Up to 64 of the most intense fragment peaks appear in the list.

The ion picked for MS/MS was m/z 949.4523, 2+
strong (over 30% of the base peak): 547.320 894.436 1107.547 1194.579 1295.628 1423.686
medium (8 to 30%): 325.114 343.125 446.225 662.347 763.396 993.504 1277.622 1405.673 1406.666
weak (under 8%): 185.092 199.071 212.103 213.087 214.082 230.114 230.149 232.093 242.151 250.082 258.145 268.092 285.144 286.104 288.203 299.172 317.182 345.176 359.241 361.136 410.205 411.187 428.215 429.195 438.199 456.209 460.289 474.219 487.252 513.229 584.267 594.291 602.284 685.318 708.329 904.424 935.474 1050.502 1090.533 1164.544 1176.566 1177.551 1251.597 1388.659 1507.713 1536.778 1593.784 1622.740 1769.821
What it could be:
1) ESSGLQTSNVMTDSTAIR with an M+1 precursor, strong, 90%
Elemental formula: C75H129N23O32S | Share of listed intensity explained: 87% | Backbone bonds with an ion: 14 of 17 | Measured neutral mass: 1896.890 Da (M+1 peak)
Peak assignments: [(288.203, "y(2)"), (359.241, "y(3)"), (460.289, "y(4)"), (547.320, "y(5)"), (662.347, "y(6)"), (763.396, "y(7)"), (894.436, "y(8)"), (993.504, "y(9)"), (1107.547, "y(10)"), (1194.579, "y(11)"), (1295.628, "y(12)"), (1423.686, "y(13)"), (1536.778, "y(14)"), (1593.784, "y(15)"), (361.136, "b(4)"), (474.219, "b(5)"), (602.284, "b(6)"), (1176.566, "y(11)-H2O"), (1177.551, "y(11)-NH3"), (1277.622, "y(12)-H2O"), (1405.673, "y(13)-H2O"), (1406.666, "y(13)-NH3"), (199.071, "b(2)-H2O"), (286.104, "b(3)-H2O"), (343.125, "b(4)-H2O"), (456.209, "b(5)-H2O"), (584.267, "b(6)-H2O"), (685.318, "b(7)-H2O"), (446.225, "a(5)"), (212.103, "internal-QT-H2O"), (214.082, "internal-SSG-H2O"), (230.114, "internal-QT"), (232.093, "internal-SSG"), (242.151, "internal-LQ"), (258.145, "internal-SGL"), (299.172, "internal-GLQ"), (345.176, "internal-SSGL")]

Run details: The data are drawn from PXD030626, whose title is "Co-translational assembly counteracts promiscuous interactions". Origin (species): Saccharomyces cerevisiae. The sample: material: affinity pull-down eluate. Proteins were digested with trypsin. These spectra were measured on Orbitrap Fusion Lumos. Fragment m/z values are singly charged equivalents where a charge could be assigned, and as recorded otherwise.